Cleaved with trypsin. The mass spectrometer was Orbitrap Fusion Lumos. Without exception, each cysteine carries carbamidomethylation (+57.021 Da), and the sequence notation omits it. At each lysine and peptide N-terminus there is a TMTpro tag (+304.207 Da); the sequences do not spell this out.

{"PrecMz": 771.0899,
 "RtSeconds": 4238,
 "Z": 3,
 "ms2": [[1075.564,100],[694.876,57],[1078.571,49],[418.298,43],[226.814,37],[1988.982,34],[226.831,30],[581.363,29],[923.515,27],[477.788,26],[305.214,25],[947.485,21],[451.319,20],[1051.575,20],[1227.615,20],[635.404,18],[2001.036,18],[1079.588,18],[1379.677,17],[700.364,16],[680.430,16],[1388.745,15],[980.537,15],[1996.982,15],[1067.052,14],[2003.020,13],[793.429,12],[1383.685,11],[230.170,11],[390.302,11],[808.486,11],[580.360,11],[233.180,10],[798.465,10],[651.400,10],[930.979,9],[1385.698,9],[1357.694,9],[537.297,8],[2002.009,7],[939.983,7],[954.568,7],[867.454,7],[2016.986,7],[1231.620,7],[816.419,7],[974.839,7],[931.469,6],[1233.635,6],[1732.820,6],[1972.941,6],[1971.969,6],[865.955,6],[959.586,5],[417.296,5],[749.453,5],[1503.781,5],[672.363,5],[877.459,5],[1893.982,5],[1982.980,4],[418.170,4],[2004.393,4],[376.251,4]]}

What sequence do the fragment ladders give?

Precursor m/z = 771.0899, charge = 3+, neutral mass = 2310.248 Da.

From a start of water plus a proton (19.018), the y ions read from the C-terminal end:
y1 451.319: +432.301 = K(+304.21)
y2 580.360: +129.041 = E
y3 651.400: +71.040 = A
y4 798.465: +147.065 = F
y5 954.568: +156.103 = R
y? 1388.745: +434.177 = an unassigned stretch
y? 1503.781: +115.036 = D
y? 1893.982: +390.201 = an unassigned stretch
The whole peptide (MH+) lies 417.27 above the last y ion, matching L/I with the terminal +304.21

b ladder, read from the N-terminal end, beginning with a proton (1.007):
b1 418.298: +417.291 = L/I with the terminal +304.21
b2 581.363: +163.065 = Y
b3 680.430: +99.067 = V
b4 808.486: +128.056 = Q
b5 923.515: +115.029 = D
b6 980.537: +57.022 = G
b? 1357.694: +377.157 = an unassigned stretch

These singly charged ions give only part of the sequence: LYVQDG<gap 377.157>RFAEK. L is written for L/I.

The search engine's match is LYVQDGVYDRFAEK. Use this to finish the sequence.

VYD accounts for the 377.157 gap (calc. 377.159).
Calculated mass 2310.251 Da; observed 2310.248 Da.

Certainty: 0.99
Fragment assignments: 305.214 tag ion, 390.302 a_1, 418.298 b_1, 451.319 y_1, 477.788 y_5²⁺, 580.360 y_2, 581.363 b_2, 651.400 y_3, 680.430 b_3, 694.876 y_9²⁺, 798.465 y_4, 808.486 b_4, 816.419 y_11²⁺, 865.955 y_12²⁺, 923.515 b_5, 930.979 b_13²⁺, 947.485 y_13²⁺, 954.568 y_5, 980.537 b_6, 1051.575 y_6-H2O, 1357.694 b_9, 1388.745 y_9, 1503.781 y_10, 1893.982 y_13